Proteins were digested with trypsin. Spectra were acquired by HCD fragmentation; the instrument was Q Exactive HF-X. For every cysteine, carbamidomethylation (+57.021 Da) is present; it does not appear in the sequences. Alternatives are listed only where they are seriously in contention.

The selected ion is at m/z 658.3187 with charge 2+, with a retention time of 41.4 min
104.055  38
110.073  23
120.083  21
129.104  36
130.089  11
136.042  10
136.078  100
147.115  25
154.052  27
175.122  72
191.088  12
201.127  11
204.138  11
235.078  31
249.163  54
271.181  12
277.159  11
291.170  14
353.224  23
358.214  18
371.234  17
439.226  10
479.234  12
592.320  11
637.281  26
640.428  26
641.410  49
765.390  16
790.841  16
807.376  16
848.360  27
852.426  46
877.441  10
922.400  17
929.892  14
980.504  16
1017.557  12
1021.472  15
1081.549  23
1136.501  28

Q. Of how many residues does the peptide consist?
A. A total of 13 residues.

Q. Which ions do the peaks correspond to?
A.
immonium M 104.055
y1-H2O 129.104
y1-NH3 130.089
y1 147.115
y2 204.138
b2 235.078
y3 291.170
y5 479.234
y6 592.320
y10 980.504
y11-CH4SO 1017.557
y11 1081.549

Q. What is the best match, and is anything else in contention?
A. SM[Oxidation]TGALM[Oxidation]LGMSGK
Est. probability: 99%

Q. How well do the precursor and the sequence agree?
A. The error is +18.7 ppm, given a calculated m/z of 658.3064.

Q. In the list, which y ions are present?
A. y1, y2, y3, y5, y6, y10 and y11.

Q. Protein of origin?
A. 33 kDa chaperonin (hslO, A0A1D2KFB8, Brochothrix thermosphacta), residues 46 to 58.

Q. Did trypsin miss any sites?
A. None were missed.